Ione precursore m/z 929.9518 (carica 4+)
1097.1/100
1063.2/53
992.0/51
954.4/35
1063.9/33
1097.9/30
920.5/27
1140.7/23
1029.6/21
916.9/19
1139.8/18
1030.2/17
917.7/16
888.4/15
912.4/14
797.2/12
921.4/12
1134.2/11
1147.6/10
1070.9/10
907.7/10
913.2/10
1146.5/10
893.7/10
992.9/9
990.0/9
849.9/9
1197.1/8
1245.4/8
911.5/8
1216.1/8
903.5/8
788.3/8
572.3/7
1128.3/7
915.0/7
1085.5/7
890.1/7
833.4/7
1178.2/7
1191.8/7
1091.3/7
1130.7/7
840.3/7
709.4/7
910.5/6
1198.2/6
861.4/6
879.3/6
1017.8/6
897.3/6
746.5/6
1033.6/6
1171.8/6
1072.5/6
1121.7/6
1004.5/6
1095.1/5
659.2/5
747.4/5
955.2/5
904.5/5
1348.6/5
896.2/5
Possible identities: {"AGGN(+0.98)ETTLLVVDSEADDYFKKNDISISSSSPNVSR": "low, 50%", "AGGNETTLLVVDSEADDYFKKNDISISSSSPNVSR at M+1": "very low, 25%", "AGGNETTLLVVDSEADDYFKKN(+0.98)DISISSSSPNVSR": "very low, 10%"}
Protein's organism: Magallana gigas
Peak identities under the best match:
ion	m/z
y(5)	572.3
y(7)	746.5
y(8)	833.4
y(9)	920.5
y(10)	1033.6
y(13)	1348.6
y(19)++	1072.5
y(28)+++	1029.6
y(29)+++	1063.2
y(31)+++	1139.8
y(33)+++	1197.1
b(20)++	1063.9
b(21)++	1128.3
b(9)-H2O	840.3
b(18)-H2O++	917.7
y(9) iso1	921.4

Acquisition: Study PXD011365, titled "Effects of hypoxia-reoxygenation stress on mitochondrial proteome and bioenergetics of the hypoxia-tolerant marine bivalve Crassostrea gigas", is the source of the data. Sample species: Magallana gigas. The sample: material: gill mitochondria; extract: phosphoprotein-enriched mitochondrial proteins. The proteins had been digested by trypsin. MS2 resolution: low (0.5 m/z tolerance).